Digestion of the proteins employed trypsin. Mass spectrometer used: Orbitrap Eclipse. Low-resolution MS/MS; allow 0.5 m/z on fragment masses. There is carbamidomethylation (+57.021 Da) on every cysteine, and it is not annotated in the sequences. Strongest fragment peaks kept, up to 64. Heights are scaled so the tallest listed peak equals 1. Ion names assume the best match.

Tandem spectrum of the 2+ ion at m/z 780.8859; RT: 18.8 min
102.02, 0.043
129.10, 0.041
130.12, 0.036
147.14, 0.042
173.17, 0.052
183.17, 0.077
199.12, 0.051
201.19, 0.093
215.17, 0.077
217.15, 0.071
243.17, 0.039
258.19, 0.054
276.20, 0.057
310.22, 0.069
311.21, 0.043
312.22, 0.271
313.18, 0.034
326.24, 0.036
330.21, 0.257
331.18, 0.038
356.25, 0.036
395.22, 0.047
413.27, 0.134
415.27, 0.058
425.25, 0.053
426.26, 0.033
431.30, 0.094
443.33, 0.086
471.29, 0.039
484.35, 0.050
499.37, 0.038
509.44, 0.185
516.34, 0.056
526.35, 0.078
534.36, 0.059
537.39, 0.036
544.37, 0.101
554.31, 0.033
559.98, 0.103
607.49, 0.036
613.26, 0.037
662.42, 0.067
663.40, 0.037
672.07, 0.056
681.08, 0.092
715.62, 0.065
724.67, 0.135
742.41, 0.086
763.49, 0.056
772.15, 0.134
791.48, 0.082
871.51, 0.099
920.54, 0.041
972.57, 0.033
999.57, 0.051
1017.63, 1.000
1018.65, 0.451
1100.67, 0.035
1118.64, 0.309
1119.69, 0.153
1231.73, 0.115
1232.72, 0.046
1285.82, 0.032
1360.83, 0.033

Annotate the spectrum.
147.14  y1 +K
276.20  y2 +E
534.36  y4 +EE
662.42  y5 +K
791.48  y6 +E
920.54  y7 +E
1017.63  y8 +P
509.44  y8++
1118.64  y9 +T
559.98  y9++
1231.73  y10 +L
1360.83  y11 +E
681.08  y11++
724.67  y12++ +S
201.19  b2 +LS
330.21  b3 +E
443.33  b4 +L
544.37  b5 +T
1285.82  b11
129.10  y1-H2O
258.19  y2-H2O
1100.67  y9-H2O
183.17  b2-H2O
312.22  b3-H2O
425.25  b4-H2O
526.35  b5-H2O
173.17  a2
415.27  a4
742.41  a7
871.51  a8
772.15  precursor-H2O++
663.40  y5 iso1
1018.65  y8 iso1
1119.69  y9 iso1
1232.72  y10 iso1

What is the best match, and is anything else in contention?
LSELTPEEKEEEK
Reliability: very strong

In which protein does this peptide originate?
IMC-associated protein 1 (TGME49_283510, S8F567), residues 170 to 182.

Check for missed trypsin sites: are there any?
1 missed, following K9.